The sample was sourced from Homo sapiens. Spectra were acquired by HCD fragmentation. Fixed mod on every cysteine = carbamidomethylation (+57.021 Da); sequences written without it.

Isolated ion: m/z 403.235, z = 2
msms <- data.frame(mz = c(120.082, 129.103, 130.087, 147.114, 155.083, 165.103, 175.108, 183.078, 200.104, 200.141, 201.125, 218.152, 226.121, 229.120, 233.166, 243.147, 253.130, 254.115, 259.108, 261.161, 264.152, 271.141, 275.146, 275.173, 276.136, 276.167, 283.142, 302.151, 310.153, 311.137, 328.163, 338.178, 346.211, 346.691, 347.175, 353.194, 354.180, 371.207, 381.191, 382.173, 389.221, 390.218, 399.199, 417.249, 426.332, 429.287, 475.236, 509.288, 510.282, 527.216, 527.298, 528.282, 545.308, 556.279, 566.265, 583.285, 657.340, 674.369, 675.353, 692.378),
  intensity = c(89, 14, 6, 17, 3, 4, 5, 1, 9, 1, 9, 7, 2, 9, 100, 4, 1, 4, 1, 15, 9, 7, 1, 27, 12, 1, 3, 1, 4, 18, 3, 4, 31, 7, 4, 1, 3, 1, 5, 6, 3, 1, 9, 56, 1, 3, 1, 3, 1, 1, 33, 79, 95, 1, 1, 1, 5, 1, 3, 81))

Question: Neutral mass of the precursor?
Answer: Taking the proton mass 1.00728 off the m/z and then multiplying by 2 gives 804.455 Da.

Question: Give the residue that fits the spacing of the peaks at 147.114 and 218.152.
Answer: The distance between the peaks is 71.038, which fits the residue mass of alanine (A), 71.037.

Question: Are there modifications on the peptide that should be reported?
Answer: None to report.

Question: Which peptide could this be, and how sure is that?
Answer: LFQAAGAK
Conf.: confident

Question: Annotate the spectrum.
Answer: 120.082 Imm-F; 129.103 y1-H2O; 130.087 y1-NH3; 147.114 y1; 200.104 int QA; 200.141 y2-H2O; 201.125 y2-NH3; 218.152 y2; 233.166 a2; 261.161 b2; 271.141 int QAA; 275.173 y3; 276.136 int FQ; 328.163 int QAAG; 338.178 y7-NH3++; 346.211 y4; 346.691 y7++; 347.175 int FQA; 371.207 b3-H2O; 389.221 b3; 417.249 y5; 528.282 y6-NH3; 545.308 y6; 675.353 y7-NH3; 692.378 y7

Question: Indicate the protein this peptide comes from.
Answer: Tissue alpha-L-fucosidase (FUCA1, P04066), residues 123 to 130.

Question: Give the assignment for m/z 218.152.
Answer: At m/z 218.152 the ion is y2, which denotes the last 2 residues (AK), charge 1+.